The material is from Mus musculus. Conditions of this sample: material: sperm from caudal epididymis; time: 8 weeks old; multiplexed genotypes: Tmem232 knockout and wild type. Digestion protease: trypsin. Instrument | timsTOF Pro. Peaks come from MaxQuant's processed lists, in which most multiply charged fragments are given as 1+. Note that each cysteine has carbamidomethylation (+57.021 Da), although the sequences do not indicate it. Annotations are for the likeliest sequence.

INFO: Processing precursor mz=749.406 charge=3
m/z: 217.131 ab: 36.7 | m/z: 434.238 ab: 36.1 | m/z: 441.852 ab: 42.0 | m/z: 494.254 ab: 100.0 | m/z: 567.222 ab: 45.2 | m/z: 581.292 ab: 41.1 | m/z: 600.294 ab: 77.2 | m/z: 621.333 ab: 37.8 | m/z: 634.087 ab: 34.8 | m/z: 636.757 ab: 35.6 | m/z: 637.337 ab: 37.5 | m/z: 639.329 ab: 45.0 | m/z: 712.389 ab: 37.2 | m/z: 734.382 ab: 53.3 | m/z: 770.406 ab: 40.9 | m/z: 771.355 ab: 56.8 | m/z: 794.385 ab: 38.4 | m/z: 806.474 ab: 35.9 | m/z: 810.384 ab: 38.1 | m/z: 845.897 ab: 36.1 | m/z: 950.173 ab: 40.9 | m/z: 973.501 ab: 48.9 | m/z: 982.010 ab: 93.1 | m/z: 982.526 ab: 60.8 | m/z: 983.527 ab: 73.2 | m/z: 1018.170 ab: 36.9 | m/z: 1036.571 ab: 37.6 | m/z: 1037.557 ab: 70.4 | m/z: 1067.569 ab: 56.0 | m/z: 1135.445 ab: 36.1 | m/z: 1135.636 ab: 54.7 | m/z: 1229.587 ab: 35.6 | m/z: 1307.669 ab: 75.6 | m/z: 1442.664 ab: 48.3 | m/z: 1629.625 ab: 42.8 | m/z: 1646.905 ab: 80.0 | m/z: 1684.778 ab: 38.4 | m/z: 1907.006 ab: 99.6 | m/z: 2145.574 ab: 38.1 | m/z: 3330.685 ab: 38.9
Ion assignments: y4 at 494.254; y7 +ALK at 806.474; y9 +TE at 1036.571; y10 +V at 1135.636; y15 at 1646.905; y19++ at 982.010; b7 at 600.294; b9 +LG at 770.406; y19-NH3++ at 973.501
What it could be: {"IGIGGSDLGPLMVTEALKPYSK": "90%"}
Modified residues: none
Monoisotopic mass: 2245.2028 Da
Explained intensity: 28%
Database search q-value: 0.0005
Peptide ends: one end was not made by the enzyme